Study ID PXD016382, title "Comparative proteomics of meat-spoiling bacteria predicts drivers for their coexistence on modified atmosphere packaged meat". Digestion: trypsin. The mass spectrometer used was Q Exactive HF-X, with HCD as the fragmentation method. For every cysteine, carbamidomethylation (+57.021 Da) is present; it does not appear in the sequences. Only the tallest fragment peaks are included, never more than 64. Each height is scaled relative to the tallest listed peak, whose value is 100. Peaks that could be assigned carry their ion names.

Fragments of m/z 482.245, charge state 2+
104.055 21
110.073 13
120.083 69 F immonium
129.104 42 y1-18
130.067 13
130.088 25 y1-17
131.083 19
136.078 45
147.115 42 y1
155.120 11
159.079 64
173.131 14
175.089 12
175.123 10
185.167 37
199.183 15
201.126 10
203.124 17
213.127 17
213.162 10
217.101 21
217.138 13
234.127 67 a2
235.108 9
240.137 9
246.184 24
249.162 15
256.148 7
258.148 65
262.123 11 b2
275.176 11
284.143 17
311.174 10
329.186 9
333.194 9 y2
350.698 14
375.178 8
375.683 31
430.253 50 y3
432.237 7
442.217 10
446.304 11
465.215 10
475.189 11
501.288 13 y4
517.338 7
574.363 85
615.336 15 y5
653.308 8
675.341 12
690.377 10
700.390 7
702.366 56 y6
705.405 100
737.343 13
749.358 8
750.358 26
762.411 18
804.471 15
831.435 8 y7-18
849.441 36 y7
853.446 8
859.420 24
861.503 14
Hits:
* NFSNAPWK 99%
PTMs: none; Theoretical neutral mass: 962.4610 Da; Matched intensity: 31%; Residues the ladder does not order: none